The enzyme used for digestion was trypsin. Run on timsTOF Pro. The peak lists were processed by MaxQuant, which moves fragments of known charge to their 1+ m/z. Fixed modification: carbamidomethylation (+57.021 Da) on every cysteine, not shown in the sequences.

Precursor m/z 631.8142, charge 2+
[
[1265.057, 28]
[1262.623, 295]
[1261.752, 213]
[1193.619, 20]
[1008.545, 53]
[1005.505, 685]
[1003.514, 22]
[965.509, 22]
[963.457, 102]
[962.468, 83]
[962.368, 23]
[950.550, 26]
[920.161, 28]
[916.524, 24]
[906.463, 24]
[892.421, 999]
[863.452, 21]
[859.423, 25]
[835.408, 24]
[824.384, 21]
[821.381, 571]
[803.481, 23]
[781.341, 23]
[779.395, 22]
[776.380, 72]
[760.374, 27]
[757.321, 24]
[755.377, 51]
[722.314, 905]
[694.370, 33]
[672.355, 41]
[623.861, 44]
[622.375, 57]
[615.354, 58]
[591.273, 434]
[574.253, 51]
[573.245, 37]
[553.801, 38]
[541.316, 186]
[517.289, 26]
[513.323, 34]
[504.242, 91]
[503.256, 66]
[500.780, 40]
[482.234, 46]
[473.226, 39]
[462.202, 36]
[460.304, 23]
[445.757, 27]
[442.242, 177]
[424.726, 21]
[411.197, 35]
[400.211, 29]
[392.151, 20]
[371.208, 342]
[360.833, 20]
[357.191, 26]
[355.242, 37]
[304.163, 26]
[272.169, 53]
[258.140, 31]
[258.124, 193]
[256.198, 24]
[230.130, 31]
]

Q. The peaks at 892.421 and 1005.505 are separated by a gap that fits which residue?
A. Subtraction gives 113.084, which matches the residue mass of leucine or isoleucine (L/I) (113.084).

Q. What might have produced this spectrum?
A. AWIAVMSEAER (prob. 99%)

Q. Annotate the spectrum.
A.
304.163,y(2)
504.242,y(4)
591.273,y(5)
722.314,y(6)
821.381,y(7)
411.197,y(7)(2+)
892.421,y(8)
1005.505,y(9)
503.256,y(9)(2+)
258.124,b(2)
371.208,b(3)
442.242,b(4)
541.316,b(5)
672.355,b(6)
357.191,y(3)-H2O
574.253,y(5)-NH3
230.130,a(2)
513.323,a(5)
1262.623,parent

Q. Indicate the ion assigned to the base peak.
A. That peak, m/z 892.421, is y(8): the last 8 residues (AVMSEAER), charge 1+.

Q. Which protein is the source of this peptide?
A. Protein kinase C and casein kinase substrate in neurons protein 2 (Pacsin2, Q9WVE8), residues 82 to 92.

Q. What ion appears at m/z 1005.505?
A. Assignment for m/z 1005.505: y(9), i.e. the last 9 residues (IAVMSEAER), charge 1+.